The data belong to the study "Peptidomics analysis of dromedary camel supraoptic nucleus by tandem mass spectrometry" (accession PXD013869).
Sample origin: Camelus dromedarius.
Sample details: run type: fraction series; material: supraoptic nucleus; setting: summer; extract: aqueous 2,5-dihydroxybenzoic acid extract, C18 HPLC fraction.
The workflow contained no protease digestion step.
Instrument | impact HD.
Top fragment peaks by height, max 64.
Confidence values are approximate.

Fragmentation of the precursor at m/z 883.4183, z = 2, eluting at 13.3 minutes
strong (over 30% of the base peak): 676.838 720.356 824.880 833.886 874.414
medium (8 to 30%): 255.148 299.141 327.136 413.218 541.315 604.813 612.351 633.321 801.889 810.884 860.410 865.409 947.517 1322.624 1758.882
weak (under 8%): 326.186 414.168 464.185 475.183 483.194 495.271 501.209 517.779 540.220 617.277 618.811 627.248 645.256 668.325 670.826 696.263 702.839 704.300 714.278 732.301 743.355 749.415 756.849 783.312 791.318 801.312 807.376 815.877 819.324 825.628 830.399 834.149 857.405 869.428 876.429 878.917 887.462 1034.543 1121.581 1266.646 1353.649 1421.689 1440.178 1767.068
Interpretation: YYSSGSSSPTHAKSAHV - 99%
Modifications: none; Elemental formula: C76H112N22O27; Monoisotopic mass: 1764.8067 Da; Error: +8.7 ppm; Intensity explained: 73%; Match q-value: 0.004; Source protein: Claudin-11 (Claudin-11, A0A5N4EK57); Taxon: Camelus dromedarius; Neutral mass: 1764.822 Da; Residues the ladder does not order: P9-T10
Ions assigned:
y2 255.148
a2 299.141
y3 326.186
b2 327.136
y4 413.218
b3 414.168
b4-H2O 483.194
b4 501.209
y10 2+ 517.779
b5-H2O 540.220
y5 541.315
y12 2+ 604.813
y6 612.351
b6-H2O 627.248
y13 2+ 633.321
b6 645.256
y14 2+ 676.838
b7-H2O 714.278
y15 2+ 720.356
y7 749.415
a8 791.318
b8-H2O 801.312
y16 2+ 801.889
b16-H2O 2+ 815.877
b8 819.324
b16 2+ 824.880
precursor-H2O 2+ 874.414
y9 947.517
y10 1034.543
y11 1121.581
y15-H2O 1421.689